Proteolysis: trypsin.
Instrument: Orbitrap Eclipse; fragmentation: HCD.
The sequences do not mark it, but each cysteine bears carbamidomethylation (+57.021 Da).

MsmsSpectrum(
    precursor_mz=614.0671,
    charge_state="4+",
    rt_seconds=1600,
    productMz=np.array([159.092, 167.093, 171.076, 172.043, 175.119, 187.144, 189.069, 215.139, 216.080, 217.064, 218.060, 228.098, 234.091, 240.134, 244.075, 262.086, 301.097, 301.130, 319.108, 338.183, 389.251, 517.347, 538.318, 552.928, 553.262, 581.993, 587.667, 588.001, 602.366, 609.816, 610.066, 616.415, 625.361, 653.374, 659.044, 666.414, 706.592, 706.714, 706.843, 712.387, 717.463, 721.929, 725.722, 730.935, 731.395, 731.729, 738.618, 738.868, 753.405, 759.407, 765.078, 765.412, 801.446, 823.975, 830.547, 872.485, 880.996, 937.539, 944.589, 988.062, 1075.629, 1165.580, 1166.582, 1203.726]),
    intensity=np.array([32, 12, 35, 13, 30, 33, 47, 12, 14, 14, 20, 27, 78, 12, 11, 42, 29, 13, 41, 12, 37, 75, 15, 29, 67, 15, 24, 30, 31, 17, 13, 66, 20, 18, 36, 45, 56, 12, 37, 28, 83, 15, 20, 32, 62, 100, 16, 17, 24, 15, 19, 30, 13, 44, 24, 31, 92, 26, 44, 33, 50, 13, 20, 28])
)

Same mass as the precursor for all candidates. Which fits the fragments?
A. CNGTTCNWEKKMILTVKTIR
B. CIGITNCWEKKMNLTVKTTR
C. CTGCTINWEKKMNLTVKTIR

Result: C, CTGCTINWEKKMNLTVKTIR.

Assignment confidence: almost certain
Fragment annotation:
y18^3 M+1 731.73
y14^2 881.00
y6 717.46
a2 234.09
y4 517.35
y5 616.42
y18^3 731.40
y9 1075.63
y11^2 666.41
y8 944.59
y13^2 823.98
b2 262.09
b3 319.11
y3 389.25
y16^3 659.04
internal TI-28 187.14
y16^2 988.06
y12^2 730.94
Imm-W 159.09
y10^2 602.37
y14-17^2 872.49
y19^3 M+1 765.41
y1 175.12
y14^3 M+1 588.00
b3-18 301.10
y10 1203.73
y17^3 712.39
y15^2 937.54
y7 830.55
y14^3 587.67
internal GC 218.06
y15^3 625.36
y19^3 765.08
p-17^4 609.82
y12-18^2 721.93
y9^2 538.32
p-17^4 M+1 610.07
internal NW 301.13
internal TI 215.14
b2-18 244.08